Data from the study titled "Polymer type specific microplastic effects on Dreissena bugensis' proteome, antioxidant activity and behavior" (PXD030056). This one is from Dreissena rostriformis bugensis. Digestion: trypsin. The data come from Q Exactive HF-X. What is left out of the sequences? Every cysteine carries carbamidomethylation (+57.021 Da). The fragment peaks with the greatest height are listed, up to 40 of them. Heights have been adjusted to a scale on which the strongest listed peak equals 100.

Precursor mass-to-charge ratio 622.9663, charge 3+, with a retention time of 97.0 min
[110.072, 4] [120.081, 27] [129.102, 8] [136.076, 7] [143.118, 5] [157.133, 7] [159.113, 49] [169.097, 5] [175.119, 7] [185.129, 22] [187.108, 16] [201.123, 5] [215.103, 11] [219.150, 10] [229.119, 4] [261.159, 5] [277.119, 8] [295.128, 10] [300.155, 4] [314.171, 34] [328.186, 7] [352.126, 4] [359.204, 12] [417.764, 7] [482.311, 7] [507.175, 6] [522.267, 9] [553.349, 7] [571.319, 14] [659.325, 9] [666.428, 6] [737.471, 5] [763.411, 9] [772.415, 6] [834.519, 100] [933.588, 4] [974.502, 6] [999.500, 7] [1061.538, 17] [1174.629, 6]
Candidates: {"SVDDFEISTTLHYPSR": "99%"}
Chemical formula: C82H123N21O29
Precursor error: -1.3 ppm
Bond coverage: 9 of 15
Protein: Uncharacterized protein (DPMN_105037, A0A9D4HGB3)
Protein positions: 207-222
Neutral mass: 1865.877 Da
Residues whose order the peaks leave open: S1-V2, D3-E6, P14-S15
Peak assignments: 110.072 -> imm(H) | 120.081 -> imm(F) | 136.076 -> imm(Y) | 159.113 -> a2 | 169.097 -> b2-H2O | 175.119 -> y1 | 187.108 -> b2 | 359.204 -> y3 | 507.175 -> internal DDFE | 522.267 -> y4 | 659.325 -> y5 | 772.415 -> y6 | 974.502 -> y8 | 1061.538 -> y9 | 1174.629 -> y10